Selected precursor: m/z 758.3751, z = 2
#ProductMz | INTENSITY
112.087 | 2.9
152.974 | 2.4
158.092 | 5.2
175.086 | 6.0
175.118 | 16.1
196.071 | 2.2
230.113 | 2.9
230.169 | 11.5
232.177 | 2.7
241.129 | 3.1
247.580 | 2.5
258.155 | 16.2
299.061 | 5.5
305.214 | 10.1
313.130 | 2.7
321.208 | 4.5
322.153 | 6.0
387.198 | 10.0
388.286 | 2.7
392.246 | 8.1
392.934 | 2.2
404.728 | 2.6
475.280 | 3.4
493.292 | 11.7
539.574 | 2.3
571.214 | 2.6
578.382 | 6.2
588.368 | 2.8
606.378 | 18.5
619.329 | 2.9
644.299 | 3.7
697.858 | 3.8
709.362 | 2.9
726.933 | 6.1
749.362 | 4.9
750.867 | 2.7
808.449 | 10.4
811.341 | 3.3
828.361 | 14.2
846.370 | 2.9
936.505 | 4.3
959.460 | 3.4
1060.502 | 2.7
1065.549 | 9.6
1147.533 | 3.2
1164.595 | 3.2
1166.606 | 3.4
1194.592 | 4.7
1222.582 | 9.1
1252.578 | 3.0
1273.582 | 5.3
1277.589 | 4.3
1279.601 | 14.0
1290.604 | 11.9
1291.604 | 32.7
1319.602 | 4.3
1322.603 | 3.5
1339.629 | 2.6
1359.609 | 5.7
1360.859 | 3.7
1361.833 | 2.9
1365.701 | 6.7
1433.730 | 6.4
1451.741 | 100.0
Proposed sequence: [TMTpro]-STLW[Oxidation]QEEM[Oxidation]R [0.90]
PTMs: a TMTpro tag on the N-terminus, oxidation on W4 and oxidation on M8
Calculated monoisotopic mass: 1514.7360 Da
Explained intensity: 34%
Bond coverage: 8 of 8
Annotation: 112.087 (imm(R-NH3)) | 158.092 (y1-NH3) | 175.118 (y1) | 258.155 (y2-CH4SO) | 305.214 (intact tag) | 322.153 (y2) | 387.198 (y3-CH4SO) | 392.246 (b1) | 475.280 (b2-H2O) | 493.292 (b2) | 578.382 (a3) | 588.368 (b3-H2O) | 606.378 (b3) | 644.299 (y5-CH4SO) | 749.362 (precursor-H2O^2+) | 808.449 (b4) | 846.370 (y6-CH4SO) | 936.505 (b5) | 959.460 (y7-CH4SO) | 1060.502 (y8-CH4SO) | 1065.549 (b6) | 1194.592 (b7)

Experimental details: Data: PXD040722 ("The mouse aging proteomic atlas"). Taxon: Mus musculus. Enzyme: trypsin. Run on Orbitrap Fusion Lumos.